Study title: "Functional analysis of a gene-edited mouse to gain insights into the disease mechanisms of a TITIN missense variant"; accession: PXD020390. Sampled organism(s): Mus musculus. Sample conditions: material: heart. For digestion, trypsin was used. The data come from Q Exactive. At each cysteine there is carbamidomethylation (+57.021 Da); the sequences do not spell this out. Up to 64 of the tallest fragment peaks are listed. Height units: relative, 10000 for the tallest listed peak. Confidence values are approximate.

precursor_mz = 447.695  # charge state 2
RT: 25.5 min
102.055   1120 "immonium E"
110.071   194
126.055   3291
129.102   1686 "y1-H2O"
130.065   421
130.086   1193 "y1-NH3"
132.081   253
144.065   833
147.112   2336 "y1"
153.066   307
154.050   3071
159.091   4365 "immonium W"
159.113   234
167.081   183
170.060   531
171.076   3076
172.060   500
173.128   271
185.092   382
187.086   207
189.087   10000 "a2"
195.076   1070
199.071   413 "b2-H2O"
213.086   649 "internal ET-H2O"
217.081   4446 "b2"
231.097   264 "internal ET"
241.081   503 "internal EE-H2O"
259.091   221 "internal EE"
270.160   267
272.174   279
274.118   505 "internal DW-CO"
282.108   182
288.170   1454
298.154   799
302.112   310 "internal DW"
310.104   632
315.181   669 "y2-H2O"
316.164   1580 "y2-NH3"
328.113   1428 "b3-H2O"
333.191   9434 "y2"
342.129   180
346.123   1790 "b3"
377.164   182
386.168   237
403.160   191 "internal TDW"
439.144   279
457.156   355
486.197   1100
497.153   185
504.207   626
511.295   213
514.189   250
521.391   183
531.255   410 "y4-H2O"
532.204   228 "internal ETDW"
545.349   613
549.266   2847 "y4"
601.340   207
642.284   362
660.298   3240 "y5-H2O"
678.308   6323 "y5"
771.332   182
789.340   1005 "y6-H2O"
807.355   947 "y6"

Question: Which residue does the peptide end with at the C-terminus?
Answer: Lysine (K).

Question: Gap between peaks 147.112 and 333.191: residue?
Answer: The separation is 186.079, consistent with tryptophan (W) at residue mass 186.079.

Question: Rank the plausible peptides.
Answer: SEETDWK (99%)

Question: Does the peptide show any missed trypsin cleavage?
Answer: Missed cleavages: none.

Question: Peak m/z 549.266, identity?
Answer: m/z: 549.266 | Ion: y4 | Description: the last 4 residues (TDWK), charge 1+